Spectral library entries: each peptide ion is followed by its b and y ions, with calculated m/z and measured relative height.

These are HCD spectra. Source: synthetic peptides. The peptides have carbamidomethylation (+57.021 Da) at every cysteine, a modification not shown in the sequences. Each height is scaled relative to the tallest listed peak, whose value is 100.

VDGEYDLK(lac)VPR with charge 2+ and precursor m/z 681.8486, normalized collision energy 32
[175.119,96] "y(1)";
[215.103,52] "b(2)";
[272.124,36] "b(3)";
[272.172,100] "y(2)";
[371.240,42] "y(3)";
[401.167,26] "b(4)";
[564.230,8] "b(5)";
[571.356,48] "y(4)";
[632.314,2] "y(10)²⁺";
[679.257,2] "b(6)";
[684.440,46] "y(5)";
[792.341,4] "b(7)";
[799.467,74] "y(6)";
[962.531,81] "y(7)";
[1091.573,9] "y(8)";
[1148.595,53] "y(9)";
[1263.622,25] "y(10)"

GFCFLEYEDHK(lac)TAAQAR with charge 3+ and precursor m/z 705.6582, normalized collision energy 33
[175.119,35] "y(1)";
[205.097,27] "b(2)";
[223.130,1] "y(4)²⁺";
[246.156,13] "y(2)";
[365.128,47] "b(3)";
[374.215,15] "y(3)";
[409.230,1] "y(7)²⁺";
[445.252,27] "y(4)";
[477.759,36] "y(8)²⁺";
[512.196,1] "b(4)";
[516.289,40] "y(5)";
[535.273,23] "y(9)²⁺";
[599.794,17] "y(10)²⁺";
[617.337,96] "y(6)";
[681.326,83] "y(11)²⁺";
[745.847,76] "y(12)²⁺";
[802.389,100] "y(13)²⁺";
[817.453,75] "y(7)";
[875.923,67] "y(14)²⁺";
[954.512,52] "y(8)";
[1069.538,43] "y(9)";
[1198.581,32] "y(10)";
[1361.644,30] "y(11)";
[1490.687,15] "y(12)";
[1603.771,5] "y(13)"

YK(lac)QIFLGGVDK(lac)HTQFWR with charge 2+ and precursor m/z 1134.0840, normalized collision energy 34
[175.119,20] "y(1)";
[361.198,7] "y(2)";
[364.187,94] "b(2)";
[492.245,77] "b(3)";
[508.267,8] "y(3)";
[605.329,15] "b(4)";
[636.325,9] "y(4)";
[701.847,4] "y(11)²⁺";
[737.373,18] "y(5)";
[752.398,4] "b(5)";
[758.389,4] "y(12)²⁺";
[874.432,19] "y(6)";
[1074.548,42] "y(7)";
[1189.575,22] "y(8)";
[1288.643,7] "y(9)";
[1345.665,20] "y(10)";
[1402.686,100] "y(11)";
[1515.770,42] "y(12)";
[1662.839,44] "y(13)";
[1775.923,13] "y(14)";
[1903.981,5] "y(15)"

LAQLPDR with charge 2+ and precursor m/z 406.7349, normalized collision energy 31
[175.119,65] "y(1)";
[185.128,47] "b(2)";
[290.146,6] "y(2)";
[313.187,35] "b(3)";
[314.674,3] "y(5)²⁺";
[350.193,6] "y(6)²⁺";
[387.199,100] "y(3)";
[426.271,5] "b(4)";
[500.283,92] "y(4)";
[628.341,83] "y(5)";
[699.378,63] "y(6)"